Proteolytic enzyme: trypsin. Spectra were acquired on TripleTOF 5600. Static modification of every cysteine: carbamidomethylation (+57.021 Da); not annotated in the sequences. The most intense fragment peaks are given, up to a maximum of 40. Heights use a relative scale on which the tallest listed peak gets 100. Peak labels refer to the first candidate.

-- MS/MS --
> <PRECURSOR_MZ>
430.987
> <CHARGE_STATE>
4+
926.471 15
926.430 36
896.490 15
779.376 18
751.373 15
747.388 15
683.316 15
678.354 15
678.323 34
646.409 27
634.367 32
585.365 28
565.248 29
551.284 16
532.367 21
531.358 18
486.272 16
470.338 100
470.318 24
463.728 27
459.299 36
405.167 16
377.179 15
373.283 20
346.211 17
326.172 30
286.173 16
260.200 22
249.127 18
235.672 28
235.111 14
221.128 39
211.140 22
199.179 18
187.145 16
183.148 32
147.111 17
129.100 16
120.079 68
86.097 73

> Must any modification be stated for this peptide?
No modification to report.

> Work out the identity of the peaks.
y1 +K 147.111
y2 +L 260.200
y3 +L 373.283
y3²⁺ 187.145
y4 +P 470.338
y4²⁺ 235.672
y5 +D 585.365
b2 +FT 249.127
b8 926.430
b8²⁺ 463.728
b6-H2O 683.316
a2 221.128
int PID 326.172
int PQPID 551.284
imm(L/I) 86.097
imm(F) 120.079

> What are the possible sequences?
- FTISDHPQPIDPLLK	99%

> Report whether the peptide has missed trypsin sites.
Zero missed sites.

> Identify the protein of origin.
Cullin-associated NEDD8-dissociated protein 1 (CAND1, Q86VP6), residues 991 to 1005.